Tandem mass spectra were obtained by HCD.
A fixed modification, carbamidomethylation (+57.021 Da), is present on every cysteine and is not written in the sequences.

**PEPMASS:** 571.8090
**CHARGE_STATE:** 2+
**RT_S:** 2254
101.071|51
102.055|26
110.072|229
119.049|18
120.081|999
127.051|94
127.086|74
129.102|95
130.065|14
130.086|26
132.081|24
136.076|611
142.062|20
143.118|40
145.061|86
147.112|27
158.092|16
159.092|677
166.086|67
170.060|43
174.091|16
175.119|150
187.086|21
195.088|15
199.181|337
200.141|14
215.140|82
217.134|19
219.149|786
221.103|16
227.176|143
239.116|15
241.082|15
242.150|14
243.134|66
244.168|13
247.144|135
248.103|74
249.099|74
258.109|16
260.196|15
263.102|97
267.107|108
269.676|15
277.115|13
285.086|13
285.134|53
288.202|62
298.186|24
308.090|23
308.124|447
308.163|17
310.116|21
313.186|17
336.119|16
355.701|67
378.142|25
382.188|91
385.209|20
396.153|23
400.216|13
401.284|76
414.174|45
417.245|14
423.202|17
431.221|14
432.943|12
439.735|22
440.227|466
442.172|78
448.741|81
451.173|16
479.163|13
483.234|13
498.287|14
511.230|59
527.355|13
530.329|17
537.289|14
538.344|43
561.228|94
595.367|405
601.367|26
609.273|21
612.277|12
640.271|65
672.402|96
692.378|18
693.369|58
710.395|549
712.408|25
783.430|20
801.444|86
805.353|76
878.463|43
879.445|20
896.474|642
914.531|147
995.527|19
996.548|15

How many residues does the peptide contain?
9 residues long.

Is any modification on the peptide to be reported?
Yes, this peptide has deamidation on N4.

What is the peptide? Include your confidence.
FVWN(+0.98)GHLLR
Conf.: 0.99
Alternatives: nothing close

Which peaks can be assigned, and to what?
110.072 is imm H; 120.081 is imm F; 158.092 is y1-17; 159.092 is imm W; 175.119 is y1; 195.088 is int GH; 199.181 is int LL-28; 219.149 is a2; 227.176 is int LL; 247.144 is b2; 269.676 is y4^2; 288.202 is y2; 298.186 is y5^2; 310.116 is int N(+0.98)GH; 355.701 is y6^2; 401.284 is y3; 423.202 is int N(+0.98)GHL; 440.227 is y7-17^2; 448.741 is y7^2; 538.344 is y4; 595.367 is y5; 693.369 is y6-17; 710.395 is y6; 879.445 is y7-17; 896.474 is y7